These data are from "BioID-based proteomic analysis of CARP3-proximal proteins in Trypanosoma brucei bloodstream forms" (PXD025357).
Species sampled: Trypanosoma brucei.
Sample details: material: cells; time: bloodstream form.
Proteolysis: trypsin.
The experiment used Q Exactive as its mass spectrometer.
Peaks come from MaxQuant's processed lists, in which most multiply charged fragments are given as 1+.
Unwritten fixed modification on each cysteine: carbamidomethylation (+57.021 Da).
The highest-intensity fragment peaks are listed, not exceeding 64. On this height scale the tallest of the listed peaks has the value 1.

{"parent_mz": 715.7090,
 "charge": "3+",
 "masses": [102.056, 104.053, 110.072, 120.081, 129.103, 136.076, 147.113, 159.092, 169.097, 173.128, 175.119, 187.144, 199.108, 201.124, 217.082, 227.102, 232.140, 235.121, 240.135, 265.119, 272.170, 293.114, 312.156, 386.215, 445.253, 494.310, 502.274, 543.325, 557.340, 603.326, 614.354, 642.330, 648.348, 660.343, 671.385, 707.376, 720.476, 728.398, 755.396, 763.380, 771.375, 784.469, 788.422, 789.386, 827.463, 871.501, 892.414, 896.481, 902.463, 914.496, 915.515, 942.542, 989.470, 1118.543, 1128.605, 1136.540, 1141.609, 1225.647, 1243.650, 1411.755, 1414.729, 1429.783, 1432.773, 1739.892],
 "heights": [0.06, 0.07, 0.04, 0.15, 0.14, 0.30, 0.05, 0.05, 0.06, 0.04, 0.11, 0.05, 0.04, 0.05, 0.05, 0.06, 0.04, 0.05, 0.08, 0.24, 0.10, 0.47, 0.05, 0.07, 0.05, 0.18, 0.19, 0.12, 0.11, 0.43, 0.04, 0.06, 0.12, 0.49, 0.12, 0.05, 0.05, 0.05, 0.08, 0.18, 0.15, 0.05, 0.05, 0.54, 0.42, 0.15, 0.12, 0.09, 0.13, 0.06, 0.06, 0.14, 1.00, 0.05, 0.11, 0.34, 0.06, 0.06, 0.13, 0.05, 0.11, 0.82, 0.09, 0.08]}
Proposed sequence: KTAAELNVSLDTIEGTGGGVGR
Est. probability: 99%
Formula: C89H153N27O34; Theoretical neutral mass: 2144.1073 Da; Precursor error: -1.0 ppm; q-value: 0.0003; Measured neutral mass: 2144.105 Da; Order not shown by the fragments: K1-L6, D11-T12, G18-V20
Annotated peaks: {"imm E": 102.06, "y1": 175.12, "y2": 232.14, "y5": 445.25, "y6": 502.27, "y7": 603.33, "b6": 614.35, "y8-H2O": 642.33, "y8": 660.34, "b7": 728.40, "y9-H2O": 771.38, "y9": 789.39, "b8": 827.46, "b9-H2O": 896.48, "y10": 902.46, "b9": 914.50, "y12": 1118.54, "b12-H2O": 1225.65, "b12": 1243.65, "b18-H2O": 1739.89}